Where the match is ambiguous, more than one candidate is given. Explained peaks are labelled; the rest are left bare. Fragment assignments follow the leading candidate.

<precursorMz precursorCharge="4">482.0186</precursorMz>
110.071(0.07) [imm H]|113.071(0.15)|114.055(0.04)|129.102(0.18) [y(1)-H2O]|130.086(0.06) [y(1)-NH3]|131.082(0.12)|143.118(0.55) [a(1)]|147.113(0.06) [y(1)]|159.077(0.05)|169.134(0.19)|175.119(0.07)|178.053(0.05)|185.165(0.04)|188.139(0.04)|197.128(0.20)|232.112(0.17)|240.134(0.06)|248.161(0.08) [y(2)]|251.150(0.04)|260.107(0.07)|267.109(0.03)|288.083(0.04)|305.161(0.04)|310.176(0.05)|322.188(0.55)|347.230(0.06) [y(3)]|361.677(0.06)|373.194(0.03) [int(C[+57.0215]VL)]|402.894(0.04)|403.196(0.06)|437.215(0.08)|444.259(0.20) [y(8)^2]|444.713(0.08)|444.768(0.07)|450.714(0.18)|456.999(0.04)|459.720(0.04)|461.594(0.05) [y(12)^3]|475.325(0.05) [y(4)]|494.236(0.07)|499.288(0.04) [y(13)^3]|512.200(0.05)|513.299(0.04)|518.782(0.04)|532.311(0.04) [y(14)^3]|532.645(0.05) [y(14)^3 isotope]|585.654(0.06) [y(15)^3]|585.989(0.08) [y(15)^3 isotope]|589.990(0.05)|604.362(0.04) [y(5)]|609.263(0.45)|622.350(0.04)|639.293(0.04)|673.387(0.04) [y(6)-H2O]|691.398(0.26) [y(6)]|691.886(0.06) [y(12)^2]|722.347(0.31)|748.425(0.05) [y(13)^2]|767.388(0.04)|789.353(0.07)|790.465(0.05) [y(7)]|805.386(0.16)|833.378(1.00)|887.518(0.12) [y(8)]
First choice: [+57.0215]-LC[+57.0215]VLHEKTPVSEKVTK - fair, 80%

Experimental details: Species: Mus musculus. Conditions of this sample: material: keratinocytes; genotype: Cre-inducible TurboID-MAP3K1 transgenic. The protein sample was treated with trypsin for digestion. For these measurements the instrument was Orbitrap Eclipse and fragmentation was done by HCD.